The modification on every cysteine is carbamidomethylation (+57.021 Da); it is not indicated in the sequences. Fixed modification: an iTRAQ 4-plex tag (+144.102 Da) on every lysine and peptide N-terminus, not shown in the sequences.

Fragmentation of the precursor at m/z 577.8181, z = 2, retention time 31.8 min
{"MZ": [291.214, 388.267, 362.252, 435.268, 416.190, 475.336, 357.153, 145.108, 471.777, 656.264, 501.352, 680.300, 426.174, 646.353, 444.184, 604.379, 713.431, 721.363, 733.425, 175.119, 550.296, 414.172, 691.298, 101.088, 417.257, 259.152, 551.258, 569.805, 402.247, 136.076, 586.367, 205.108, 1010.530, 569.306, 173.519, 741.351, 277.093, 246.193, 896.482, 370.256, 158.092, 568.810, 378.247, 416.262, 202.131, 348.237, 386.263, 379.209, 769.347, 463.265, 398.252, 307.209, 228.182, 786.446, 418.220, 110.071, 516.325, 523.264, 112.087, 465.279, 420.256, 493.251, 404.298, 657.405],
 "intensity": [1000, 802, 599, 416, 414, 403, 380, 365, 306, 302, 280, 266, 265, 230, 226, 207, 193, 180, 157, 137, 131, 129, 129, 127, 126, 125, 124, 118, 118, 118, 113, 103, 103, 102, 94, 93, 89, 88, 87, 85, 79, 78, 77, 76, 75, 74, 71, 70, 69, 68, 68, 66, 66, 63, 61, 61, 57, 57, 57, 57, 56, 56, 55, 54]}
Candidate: NYEEIAK
Reliability: almost certain
PTMs: only the fixed ones
Share of listed intensity explained: 36%
Protein match: Transmembrane emp24 domain-containing protein 10 (TMED10, P49755)
Species: Homo sapiens
Measured neutral mass: 1153.622 Da
Order not shown by the fragments: none
Labelled peaks: 136.08 -> immonium Y; 145.11 -> intact tag; 259.15 -> b1; 291.21 -> y1; 362.25 -> y2; 475.34 -> y3; 523.26 -> a3; 551.26 -> b3; 568.81 -> parent-H2O^2+; 569.31 -> parent-NH3^2+; 569.81 -> parent-NH3^2+ iso1; 586.37 -> y4-H2O; 604.38 -> y4; 680.30 -> b4; 733.43 -> y5; 896.48 -> y6

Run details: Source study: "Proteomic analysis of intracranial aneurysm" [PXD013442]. Species of origin: Homo sapiens. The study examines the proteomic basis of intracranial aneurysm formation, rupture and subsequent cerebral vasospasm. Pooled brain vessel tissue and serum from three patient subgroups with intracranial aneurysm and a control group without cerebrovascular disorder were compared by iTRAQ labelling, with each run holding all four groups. Recorded for this sample: material: brain vessel tissue; groups in itraq mix: control and three intracranial aneurysm subgroups (pooled). Proteolytic enzyme: trypsin. Measured on LTQ Orbitrap (HCD).